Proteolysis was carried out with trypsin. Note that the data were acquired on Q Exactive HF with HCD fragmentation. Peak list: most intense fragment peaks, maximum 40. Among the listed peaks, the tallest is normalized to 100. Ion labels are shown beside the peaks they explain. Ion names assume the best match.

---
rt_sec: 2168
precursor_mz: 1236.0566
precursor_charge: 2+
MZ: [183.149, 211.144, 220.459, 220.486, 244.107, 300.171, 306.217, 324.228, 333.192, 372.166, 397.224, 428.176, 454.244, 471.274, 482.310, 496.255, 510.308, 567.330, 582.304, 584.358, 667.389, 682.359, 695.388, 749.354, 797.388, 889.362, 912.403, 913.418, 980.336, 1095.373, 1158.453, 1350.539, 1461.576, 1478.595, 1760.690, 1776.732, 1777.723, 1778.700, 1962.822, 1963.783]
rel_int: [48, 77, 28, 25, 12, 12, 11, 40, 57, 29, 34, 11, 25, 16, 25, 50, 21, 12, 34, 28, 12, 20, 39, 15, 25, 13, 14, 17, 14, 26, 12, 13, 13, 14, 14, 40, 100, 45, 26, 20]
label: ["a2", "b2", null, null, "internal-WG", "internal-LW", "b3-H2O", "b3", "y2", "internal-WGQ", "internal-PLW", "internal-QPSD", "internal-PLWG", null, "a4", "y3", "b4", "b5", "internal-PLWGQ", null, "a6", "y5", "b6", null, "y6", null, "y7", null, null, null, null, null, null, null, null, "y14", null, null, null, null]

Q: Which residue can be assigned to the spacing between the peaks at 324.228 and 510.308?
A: Gap: 186.080 | Match: tryptophan (W) | Residue mass: 186.079

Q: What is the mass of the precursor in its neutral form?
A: M = (m/z − 1.00728) × 2 = 2470.099 Da.

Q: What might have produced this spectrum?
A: LPLWGQPSDQNC(cam)YDDSVYWK
Certainty: 99%

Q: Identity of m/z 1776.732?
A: You are looking at y14 at m/z 1776.732, which corresponds to the last 14 residues (PSDQNCYDDSVYWK), charge 1+.